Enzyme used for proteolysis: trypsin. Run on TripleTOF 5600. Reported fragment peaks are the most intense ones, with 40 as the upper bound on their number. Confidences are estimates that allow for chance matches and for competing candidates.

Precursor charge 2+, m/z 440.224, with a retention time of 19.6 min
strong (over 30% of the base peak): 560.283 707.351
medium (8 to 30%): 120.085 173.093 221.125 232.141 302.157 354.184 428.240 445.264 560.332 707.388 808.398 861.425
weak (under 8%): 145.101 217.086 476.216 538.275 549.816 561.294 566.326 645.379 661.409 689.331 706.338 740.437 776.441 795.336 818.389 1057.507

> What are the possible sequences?
ATFDNVGR
Assignment confidence: 90%
Close rivals: nothing close

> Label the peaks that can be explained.
y2 232.141
y5 560.283
y6 707.351
y6^2 354.184
y7 808.398
b2 173.093
internal FDNV 476.216
y5 isotope 561.294

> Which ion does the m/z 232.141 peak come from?
What appears at m/z 232.141 is y2, namely the last 2 residues (GR), charge 1+.